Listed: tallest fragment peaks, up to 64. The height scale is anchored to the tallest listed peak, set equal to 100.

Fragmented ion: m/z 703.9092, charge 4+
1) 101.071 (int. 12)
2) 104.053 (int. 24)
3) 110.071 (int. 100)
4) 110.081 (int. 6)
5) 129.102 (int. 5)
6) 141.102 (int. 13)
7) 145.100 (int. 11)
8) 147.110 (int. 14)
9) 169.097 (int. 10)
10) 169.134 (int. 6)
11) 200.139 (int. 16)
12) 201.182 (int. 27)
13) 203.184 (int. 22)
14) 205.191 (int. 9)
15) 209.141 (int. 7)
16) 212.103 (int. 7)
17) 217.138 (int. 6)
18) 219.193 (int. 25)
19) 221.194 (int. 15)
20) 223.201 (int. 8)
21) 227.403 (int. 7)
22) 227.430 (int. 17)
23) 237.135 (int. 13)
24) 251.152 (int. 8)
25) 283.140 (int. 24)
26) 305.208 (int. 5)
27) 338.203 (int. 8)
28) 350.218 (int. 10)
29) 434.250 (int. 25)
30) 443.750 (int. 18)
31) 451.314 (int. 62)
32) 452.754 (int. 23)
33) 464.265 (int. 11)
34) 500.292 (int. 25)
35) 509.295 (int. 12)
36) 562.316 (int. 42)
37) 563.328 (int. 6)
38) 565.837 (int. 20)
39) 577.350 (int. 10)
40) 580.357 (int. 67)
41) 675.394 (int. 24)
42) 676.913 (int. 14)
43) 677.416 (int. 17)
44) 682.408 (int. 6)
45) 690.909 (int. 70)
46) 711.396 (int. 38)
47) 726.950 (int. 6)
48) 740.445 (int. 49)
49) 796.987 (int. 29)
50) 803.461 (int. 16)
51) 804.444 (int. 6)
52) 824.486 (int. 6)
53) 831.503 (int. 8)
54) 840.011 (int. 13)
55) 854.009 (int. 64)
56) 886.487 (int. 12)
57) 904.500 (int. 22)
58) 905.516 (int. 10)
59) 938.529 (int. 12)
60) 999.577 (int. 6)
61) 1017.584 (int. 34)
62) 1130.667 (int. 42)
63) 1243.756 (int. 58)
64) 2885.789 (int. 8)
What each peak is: y1 at 451.314; y2 at 580.357; y3 at 711.396; y4 at 824.486; y5 at 938.529; b1 at 434.250; b2 at 562.316; b3 at 675.394; b4 at 803.461; b5 at 904.500; b6 at 1017.584; b7 at 1130.667; b8 at 1243.756; b9^2+ at 690.909; b10^2+ at 740.445; b11^2+ at 796.987; b12^2+ at 854.009; y2-NH3 at 563.328; b5-H2O at 886.487; b6-H2O at 999.577; b9-NH3^2+ at 682.408; internal PA-CO at 141.102; internal PA at 169.097; internal HV-CO at 209.141; internal NP at 212.103; internal HV at 237.135; internal LH at 251.152; internal NPA at 283.140; internal LHV at 350.218; imm(Q) at 101.071; imm(M) at 104.053; imm(H) at 110.071
Sequence: (itraq8)-EQLQTLILHVLNPANLMEK(itraq8)
Reliability: near certain, 99%
Molecular formula: C112[13C]14H214N32[15N]2O35S | Theoretical neutral mass: 2811.6142 Da | Mass error: -2.3 ppm | Share of listed intensity explained: 69% | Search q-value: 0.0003 | Order not fixed by the main ion series: P13-A14

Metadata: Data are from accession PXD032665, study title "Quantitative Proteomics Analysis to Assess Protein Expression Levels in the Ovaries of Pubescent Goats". The sample was taken from Capra hircus. Sample conditions: strain: Anhui white goat; material: ovary; itraq mix: prepubertal and pubertal ovaries. Proteolysis: trypsin. Spectra from Q Exactive HF.